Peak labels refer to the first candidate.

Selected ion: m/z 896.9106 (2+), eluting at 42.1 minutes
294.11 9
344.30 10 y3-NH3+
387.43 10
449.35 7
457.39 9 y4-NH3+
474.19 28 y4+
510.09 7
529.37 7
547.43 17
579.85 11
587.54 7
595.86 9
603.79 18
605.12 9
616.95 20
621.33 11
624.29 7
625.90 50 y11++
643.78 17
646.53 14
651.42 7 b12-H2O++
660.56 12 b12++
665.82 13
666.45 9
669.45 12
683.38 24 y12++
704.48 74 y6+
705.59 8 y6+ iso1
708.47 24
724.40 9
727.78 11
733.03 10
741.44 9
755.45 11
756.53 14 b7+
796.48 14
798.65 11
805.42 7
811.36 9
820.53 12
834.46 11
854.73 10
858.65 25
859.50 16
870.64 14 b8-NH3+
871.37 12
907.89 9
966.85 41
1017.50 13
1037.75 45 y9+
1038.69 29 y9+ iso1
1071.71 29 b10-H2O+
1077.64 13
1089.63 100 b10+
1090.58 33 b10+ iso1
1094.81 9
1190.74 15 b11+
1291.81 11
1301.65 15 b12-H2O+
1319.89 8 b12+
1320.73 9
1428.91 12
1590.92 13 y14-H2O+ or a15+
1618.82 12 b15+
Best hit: ALNEDGRMSDTELGER - very likely
Precursor mass error: +0.5 ppm; Intensity explained: 51%; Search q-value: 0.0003; Source protein: Lrp/AsnC family transcriptional regulator (JK351_17830, A0A8T5C575); Location: 35-50; Taxon: Haloferax volcanii; Neutral mass: 1791.807 Da

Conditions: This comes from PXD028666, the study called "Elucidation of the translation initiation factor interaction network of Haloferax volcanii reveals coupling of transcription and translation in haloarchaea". Source species: Haloferax volcanii. Experimental condition: material: cytoplasmic extract, nickel affinity eluate; extract: His6-tag co-affinity isolation, tryptic digest. The digesting enzyme was trypsin. The instrument in this experiment was LTQ Orbitrap Velos; ions were fragmented by CID. The fragment scans are low resolution (about ±0.5 m/z).